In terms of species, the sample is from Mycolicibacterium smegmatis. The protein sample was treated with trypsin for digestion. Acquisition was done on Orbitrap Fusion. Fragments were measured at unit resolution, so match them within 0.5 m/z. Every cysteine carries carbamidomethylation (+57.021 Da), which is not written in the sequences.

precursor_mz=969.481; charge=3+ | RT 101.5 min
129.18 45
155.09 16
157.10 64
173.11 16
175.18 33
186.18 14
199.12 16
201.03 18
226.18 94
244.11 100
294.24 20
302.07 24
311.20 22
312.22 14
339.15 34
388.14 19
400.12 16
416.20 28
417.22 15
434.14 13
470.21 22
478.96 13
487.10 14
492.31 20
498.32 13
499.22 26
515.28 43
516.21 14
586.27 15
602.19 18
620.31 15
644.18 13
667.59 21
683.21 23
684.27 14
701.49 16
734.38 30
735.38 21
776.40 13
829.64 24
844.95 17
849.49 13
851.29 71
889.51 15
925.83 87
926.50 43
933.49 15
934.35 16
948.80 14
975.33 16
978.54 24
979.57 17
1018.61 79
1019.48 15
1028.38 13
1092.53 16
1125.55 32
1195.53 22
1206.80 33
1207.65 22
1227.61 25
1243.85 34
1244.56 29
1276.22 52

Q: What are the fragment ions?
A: 129.18 [a2], 157.10 [b2], 173.11 [y3(2+)], 175.18 [y1], 226.18 [b3-18], 244.11 [b3], 311.20 [y5(2+)], 339.15 [b4-18], 492.31 [y4], 734.38 [y6], 849.49 [y7], 851.29 [b17(2+)], 925.83 [y16(2+)], 975.33 [y17(2+)], 978.54 [y8], 979.57 [y8 isotope], 1018.61 [y18(2+)], 1125.55 [y20(2+)], 1206.80 [y10]

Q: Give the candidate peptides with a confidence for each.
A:
1. GVSLPGM(ox)NVSVPAMSEKDIEDLEFAVR (confidence 95%)

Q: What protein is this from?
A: Pyruvate kinase (pyk, I7GAS3), residues 156 to 182.

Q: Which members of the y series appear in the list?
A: y1, y3, y4, y5, y6, y7, y8, y10, y16, y17, y18 and y20.

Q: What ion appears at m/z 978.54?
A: At m/z 978.54: y8, corresponding to the last 8 residues (EDLEFAVR), charge 1+.